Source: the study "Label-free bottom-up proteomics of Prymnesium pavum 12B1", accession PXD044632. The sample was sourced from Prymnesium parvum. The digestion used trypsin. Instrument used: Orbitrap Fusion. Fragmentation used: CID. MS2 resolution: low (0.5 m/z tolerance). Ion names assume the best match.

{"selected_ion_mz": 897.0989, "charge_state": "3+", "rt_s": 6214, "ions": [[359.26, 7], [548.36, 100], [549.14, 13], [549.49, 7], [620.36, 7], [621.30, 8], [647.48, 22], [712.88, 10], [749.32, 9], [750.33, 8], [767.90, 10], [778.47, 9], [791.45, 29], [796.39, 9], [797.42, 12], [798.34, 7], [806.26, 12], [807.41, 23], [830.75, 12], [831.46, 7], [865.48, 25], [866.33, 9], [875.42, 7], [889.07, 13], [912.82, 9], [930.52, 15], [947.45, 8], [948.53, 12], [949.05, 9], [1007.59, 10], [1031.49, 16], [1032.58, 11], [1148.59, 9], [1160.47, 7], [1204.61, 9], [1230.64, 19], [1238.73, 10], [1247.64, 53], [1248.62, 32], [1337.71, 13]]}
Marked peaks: 620.36 y6; 749.32 y7; 806.26 y8; 830.75 y18^2; 947.45 y20^2; 796.39 b8; 359.26 y3-H2O; 875.42 y9-H2O; 778.47 b8-H2O
Best match: GINPDEAVAYGAAVQGGILSGEGGEETK
P(correct): 60%
Alternatives: nothing close